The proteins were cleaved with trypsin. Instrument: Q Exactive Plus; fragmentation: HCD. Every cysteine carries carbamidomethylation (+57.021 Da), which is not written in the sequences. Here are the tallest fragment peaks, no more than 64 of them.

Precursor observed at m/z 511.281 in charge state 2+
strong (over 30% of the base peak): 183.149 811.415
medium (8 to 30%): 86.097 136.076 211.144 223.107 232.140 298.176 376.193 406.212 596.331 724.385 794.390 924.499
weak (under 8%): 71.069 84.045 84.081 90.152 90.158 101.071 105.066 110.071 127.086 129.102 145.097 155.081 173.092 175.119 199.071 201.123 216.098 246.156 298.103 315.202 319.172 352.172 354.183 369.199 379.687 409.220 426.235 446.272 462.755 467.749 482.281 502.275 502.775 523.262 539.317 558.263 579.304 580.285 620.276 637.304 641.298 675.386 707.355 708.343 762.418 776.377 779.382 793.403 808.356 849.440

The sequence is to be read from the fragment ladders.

Precursor m/z 511.281, charge 2+, neutral mass 1020.547 Da.

The y ions, taken from the C-terminus, build up from water plus a proton (19.018):
y1 175.119: +156.101 = R
y2 232.140: +57.021 = G
y3 369.199: +137.059 = H
y4 482.281: +113.082 = L/I
y 596.331: +114.050 = possibly N, or G + G
y 724.385: +128.054 = Q
y 811.415: +87.030 = S
y 924.499: +113.084 = L/I
Intact peptide (MH+) less the final y ion: 97.06 = P

b fragments, read from the N-terminus, starting with one proton (1.007):
b2 211.144: +210.137 = a gap that fits L/I + P (order open)
b3 298.176: +87.032 = S
b4 426.235: +128.059 = Q

The steps fix PLSQ<gap 114.050>LHGR, where a mass stands for residues that they leave open. Each L may be isoleucine.

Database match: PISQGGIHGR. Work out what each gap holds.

114.050 Da is GG, whose residues add up to 114.043.
Total: 1020.546 Da calculated, 1020.547 Da from the precursor.

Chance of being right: 99%
Annotated peaks:
  84.045 imm Q-NH3
  86.097 imm L/I
  101.071 imm Q
  110.071 imm H
  175.119 y1
  183.149 a2
  201.123 IS internal
  211.144 b2
  216.098 SQ internal
  232.140 y2
  298.176 b3
  352.172 y3-NH3
  354.183 y7-NH3^2
  369.199 y3
  406.212 y8^2
  426.235 b4
  462.755 y9^2
  482.281 y4
  502.275 prec-H2O^2
  502.775 prec-H2O^2 M+1
  579.304 y6-NH3
  596.331 y6
  707.355 y7-NH3
  724.385 y7
  793.403 y8-H2O
  794.390 y8-NH3
  811.415 y8
  924.499 y9